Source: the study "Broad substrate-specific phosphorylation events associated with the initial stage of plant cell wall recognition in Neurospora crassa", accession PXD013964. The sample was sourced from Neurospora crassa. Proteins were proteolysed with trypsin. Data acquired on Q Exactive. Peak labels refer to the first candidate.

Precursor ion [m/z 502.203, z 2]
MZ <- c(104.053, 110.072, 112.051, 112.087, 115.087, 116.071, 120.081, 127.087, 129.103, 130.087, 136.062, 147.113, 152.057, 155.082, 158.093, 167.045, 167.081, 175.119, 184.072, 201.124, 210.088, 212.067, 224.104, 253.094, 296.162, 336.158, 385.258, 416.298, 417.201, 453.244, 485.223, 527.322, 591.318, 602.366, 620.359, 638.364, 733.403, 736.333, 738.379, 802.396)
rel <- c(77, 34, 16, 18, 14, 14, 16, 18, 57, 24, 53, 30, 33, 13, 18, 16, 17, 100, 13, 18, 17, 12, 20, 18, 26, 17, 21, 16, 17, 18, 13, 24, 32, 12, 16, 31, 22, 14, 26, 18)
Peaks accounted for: {"147.113": "y1 +K", "591.318": "y5", "296.162": "y5++", "129.103": "y1-H2O", "130.087": "y1-NH3", "527.322": "y5-CH4SO", "104.053": "immonium M"}
Proposed peptide: MS(+79.97)NPSM(+15.99)IK
Confidence: 90%
PTMs: phosphorylation on S2 and oxidation on M6
Molecular formula: C37H67N10O16PS2
Calculated monoisotopic mass: 1002.3916 Da
Matched intensity: 27%
Bond coverage: 2 of 7
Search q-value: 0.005
Protein match: Probable pyridoxal 5'-phosphate synthase subunit pdx-1 (pdx-1, Q9C1K6)
Residues: 67-74
Species: Neurospora crassa
Order not fixed by the main ion series: M1-N3, P4-I7